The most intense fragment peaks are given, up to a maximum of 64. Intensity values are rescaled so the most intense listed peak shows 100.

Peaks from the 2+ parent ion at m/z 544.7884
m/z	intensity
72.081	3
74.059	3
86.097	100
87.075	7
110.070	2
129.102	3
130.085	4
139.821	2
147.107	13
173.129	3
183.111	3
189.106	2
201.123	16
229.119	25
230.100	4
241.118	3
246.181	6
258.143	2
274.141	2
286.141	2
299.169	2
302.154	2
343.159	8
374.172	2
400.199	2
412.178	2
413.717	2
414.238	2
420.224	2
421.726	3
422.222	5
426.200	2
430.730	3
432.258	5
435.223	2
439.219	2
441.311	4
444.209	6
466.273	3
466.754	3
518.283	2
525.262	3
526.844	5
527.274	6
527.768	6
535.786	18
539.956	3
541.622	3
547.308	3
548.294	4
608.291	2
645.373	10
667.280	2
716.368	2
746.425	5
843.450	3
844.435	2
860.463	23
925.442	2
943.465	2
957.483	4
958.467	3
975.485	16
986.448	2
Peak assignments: y_2 +VK at 246.181, y_3 +W at 432.258, y_5 +VN at 645.373, y_6 +T at 746.425, y_7 +N at 860.463, y_7^2+ at 430.730, y_8 +D at 975.485, b_2 +ID at 229.119, b_3 +N at 343.159, b_4 +T at 444.209, y_1-H2O at 129.102, y_1-NH3 at 130.085, y_7-NH3 at 843.450, y_7-H2O^2+ at 421.726, y_7-NH3^2+ at 422.222, y_8-H2O at 957.483, y_8-NH3 at 958.467, b_4-H2O at 426.200, b_5-H2O at 525.262, b_8-NH3 at 925.442, a_2 at 201.123, p-H2O^2+ at 535.786, int(VNW) at 400.199, imm. V at 72.081, imm. T at 74.059, imm. L/I at 86.097
Proposed sequence: IDNTVNWVK
P(correct): 99%
Other possibilities: -
Chemical formula: C49H77N13O15; Calculated monoisotopic mass: 1087.5662 Da; Matched intensity: 71%; Backbone bonds with an ion: 6 of 8; From protein: Methanol dehydrogenase, large subunit (mxaF, G4SV13); Protein positions: 379-387; Measured neutral mass: 1087.562 Da

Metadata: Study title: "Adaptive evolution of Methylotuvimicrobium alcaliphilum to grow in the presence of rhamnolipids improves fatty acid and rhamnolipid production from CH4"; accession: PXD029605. Species sampled: Methylotuvimicrobium alcaliphilum 20Z. Sample details: material: cells; medium: Pi medium with methane. Enzymatic digestion was performed using trypsin. Instrument for these spectra: 6550 iFunnel Q-TOF LC/MS.